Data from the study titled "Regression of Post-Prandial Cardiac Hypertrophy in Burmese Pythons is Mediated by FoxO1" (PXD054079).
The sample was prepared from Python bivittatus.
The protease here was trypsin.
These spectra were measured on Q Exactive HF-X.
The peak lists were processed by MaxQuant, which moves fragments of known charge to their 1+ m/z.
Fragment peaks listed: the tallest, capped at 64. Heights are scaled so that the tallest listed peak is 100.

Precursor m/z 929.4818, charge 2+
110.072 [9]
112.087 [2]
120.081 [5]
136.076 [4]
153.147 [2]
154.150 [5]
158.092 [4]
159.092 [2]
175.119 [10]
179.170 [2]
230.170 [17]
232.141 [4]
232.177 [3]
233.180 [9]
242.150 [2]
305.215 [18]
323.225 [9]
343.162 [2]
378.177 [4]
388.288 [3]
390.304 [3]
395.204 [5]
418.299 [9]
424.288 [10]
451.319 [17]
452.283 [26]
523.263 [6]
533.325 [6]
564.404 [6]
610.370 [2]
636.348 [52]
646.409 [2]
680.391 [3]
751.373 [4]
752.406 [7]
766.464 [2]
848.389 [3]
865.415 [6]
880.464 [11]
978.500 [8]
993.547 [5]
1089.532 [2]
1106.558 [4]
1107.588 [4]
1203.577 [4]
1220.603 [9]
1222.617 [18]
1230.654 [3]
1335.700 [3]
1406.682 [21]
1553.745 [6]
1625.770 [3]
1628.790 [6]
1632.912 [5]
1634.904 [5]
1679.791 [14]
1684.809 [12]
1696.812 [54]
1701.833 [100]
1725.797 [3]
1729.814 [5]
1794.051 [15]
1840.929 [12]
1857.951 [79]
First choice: [+304.2071]-FWNQLNDIQYGR
Estimated confidence: 0.99
Alternatives: none
PTMs: a TMTpro tag on the N-terminus
Calculated mass: 1856.9494 Da
Bond coverage: 11 of 11
Organism: Python bivittatus
Assigned peaks:
  175.119 y1
  232.141 y2
  395.204 y3
  523.263 y4
  636.348 y5
  751.373 y6
  865.415 y7
  978.500 y8
  1106.558 y9
  1220.603 y10
  1406.682 y11
  452.283 b1
  752.406 b3
  880.464 b4
  993.547 b5
  1107.588 b6
  1222.617 b7
  1335.700 b8
  158.092 y1-NH3
  378.177 y3-NH3
  848.389 y7-NH3
  1089.532 y9-NH3
  1203.577 y10-NH3
  424.288 a1
  610.370 a2
  1857.951 p
  343.162 internal LND
  112.087 imm. R-NH3
  120.081 imm. F
  136.076 imm. Y
  159.092 imm. W
  305.215 cleaved tag